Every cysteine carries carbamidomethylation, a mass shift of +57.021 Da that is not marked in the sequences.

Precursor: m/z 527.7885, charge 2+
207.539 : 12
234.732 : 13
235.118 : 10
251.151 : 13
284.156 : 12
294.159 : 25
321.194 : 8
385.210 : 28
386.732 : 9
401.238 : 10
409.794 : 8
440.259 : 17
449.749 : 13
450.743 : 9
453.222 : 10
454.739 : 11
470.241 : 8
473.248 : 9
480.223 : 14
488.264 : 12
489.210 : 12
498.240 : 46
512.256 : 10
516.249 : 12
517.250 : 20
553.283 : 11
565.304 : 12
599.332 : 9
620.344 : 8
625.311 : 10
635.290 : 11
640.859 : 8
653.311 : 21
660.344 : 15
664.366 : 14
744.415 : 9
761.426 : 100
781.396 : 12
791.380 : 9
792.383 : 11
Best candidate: (carb)-IHPVSTMVK [0.85]
Formula: C46H79N13O13S
Calculated mass: 1053.5641 Da
Precursor mass error: -1.6 ppm
Backbone bonds with an ion: 5 of 8
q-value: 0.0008
Protein match: L-lactate dehydrogenase (JEQ12_014878, A0A6P7DY93)
Protein's organism: Ovis aries
Neutral mass: 1053.562 Da
Order taken from the database: S5-V8
Ions assigned:
761.426 y7
385.210 internal PVST
294.159 b2
660.344 b6-H2O
664.366 y6
449.749 y8++
565.304 y5
516.249 internal PVSTM
454.739 b8++
791.380 b7-H2O

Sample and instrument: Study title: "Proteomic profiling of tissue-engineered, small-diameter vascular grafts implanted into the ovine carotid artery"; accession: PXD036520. Sample species: Ovis aries. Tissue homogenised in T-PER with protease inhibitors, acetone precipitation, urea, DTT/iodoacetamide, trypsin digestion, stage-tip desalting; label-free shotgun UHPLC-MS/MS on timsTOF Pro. Protease for the digest: trypsin. Instrument | timsTOF Pro.